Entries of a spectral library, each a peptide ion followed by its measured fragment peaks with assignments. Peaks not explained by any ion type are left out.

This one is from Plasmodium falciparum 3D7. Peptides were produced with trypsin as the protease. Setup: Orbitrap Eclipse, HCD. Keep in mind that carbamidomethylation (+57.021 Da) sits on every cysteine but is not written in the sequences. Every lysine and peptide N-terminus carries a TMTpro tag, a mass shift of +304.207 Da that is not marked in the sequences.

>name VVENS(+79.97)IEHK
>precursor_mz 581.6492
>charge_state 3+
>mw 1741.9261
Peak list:
110.07[5142] Imm-H
229.12[289] internal-VE
239.11[304] internal-EH-28
249.10[667] internal-EH-18
267.11[972] internal-EH
294.69[4971] y2^2
305.21[3828] tag ion
350.21[1598] y3-18^2
359.22[528] y3^2
376.29[1776] a1
380.19[438] internal-IEH
404.28[5718] b1
450.27[587] y5-98^2
451.32[10000] y1
475.36[421] a2
503.35[5107] b2
507.29[490] y6-98^2
548.99[3386] precursor-98^3
570.37[313] y2-18
588.38[4905] y2
597.83[612] b8-98^2
604.40[623] a3
621.35[390] y8-98^2
632.39[4355] b3
699.41[1625] y3-18
717.42[2462] y3
746.44[2355] b4
815.46[4055] b5-98
830.51[417] y4
899.53[591] y5-98
928.54[1244] b6-98
1013.57[536] y6-98
1057.58[1879] b7-98
1241.68[410] y8-98
Match confidence: almost certain

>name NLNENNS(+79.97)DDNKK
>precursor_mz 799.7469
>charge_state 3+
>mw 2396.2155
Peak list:
305.21[6739] tag ion
391.26[1311] a1
419.26[9050] b1
442.31[634] y2^2
451.32[10000] y1
499.34[2913] y3^2
504.35[1799] a2
532.34[3643] b2
556.85[2588] y4^2
614.36[1018] y5^2
618.39[749] a3
646.39[4205] b3
648.87[1002] y6-98^2
705.90[1113] y7-98^2
747.43[923] a4
767.09[5234] precursor-98^3
775.43[3840] b4
827.44[603] y9-98^2
883.62[828] y2
884.46[720] y10-98^2
889.47[2667] b5
997.67[1342] y3
1003.51[2119] b6
1112.69[710] y4
1187.56[1578] b8-98
1296.74[702] y6-98
1302.59[1901] b9-98
Match confidence: almost certain